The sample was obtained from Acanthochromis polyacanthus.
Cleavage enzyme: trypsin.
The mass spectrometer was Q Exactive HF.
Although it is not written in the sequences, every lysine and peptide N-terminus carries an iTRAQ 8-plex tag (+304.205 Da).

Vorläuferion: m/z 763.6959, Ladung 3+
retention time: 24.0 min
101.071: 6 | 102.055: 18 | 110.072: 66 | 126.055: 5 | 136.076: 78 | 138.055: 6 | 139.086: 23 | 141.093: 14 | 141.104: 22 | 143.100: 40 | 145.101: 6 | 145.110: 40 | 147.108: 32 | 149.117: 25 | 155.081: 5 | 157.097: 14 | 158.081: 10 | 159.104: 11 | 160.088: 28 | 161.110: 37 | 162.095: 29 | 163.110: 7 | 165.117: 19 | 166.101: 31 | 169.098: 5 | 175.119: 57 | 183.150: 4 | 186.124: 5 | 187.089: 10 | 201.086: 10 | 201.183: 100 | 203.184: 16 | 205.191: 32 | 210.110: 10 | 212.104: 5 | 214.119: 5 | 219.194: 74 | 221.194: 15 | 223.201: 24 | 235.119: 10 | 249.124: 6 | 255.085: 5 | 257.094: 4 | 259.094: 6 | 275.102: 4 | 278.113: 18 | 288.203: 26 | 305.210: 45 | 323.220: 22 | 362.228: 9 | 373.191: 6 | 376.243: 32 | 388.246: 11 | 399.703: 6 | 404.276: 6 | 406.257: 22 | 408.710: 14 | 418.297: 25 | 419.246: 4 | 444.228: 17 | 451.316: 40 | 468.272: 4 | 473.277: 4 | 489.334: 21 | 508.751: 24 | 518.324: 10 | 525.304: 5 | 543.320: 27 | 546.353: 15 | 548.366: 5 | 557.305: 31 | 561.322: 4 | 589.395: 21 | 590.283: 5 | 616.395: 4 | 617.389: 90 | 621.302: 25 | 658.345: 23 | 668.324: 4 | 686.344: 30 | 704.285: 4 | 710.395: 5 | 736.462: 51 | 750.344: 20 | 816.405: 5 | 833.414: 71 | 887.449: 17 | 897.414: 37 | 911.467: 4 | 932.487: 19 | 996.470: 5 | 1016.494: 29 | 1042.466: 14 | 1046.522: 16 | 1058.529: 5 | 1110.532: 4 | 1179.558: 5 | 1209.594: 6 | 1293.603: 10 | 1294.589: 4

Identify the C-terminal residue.
That is arginine (R).

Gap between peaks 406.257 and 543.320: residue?
The residue matching the gap of 137.063 is histidine (H), residue mass 137.059.

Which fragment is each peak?
175.119 y1; 288.203 y2; 621.302 y5; 750.344 y6; 897.414 y7; 1110.532 y9; 406.257 b1; 543.320 b2; 658.345 b3; 373.191 b4++; 408.710 b5++; 887.449 b6; 444.228 b6++; 1016.494 b7; 508.751 b7++; 1179.558 b8; 590.283 b8++; 1293.603 b9; 557.305 y5-CH4SO; 686.344 y6-CH4SO; 833.414 y7-CH4SO; 932.487 y8-CH4SO; 1046.522 y9-CH4SO; 1209.594 y10-CH4SO; 525.304 b2-H2O; 399.703 b5-H2O++; 102.055 imm. E; 110.072 imm. H; 136.076 imm. Y; 305.210 whole tag

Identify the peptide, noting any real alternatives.
1. THN(+0.98)SAAEYNVFEGM(+15.99)ELR: confident

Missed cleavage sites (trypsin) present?
None present.

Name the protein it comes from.
Dihydropyrimidinase like 3 (A0A3Q1GHY4), residues 424 to 440.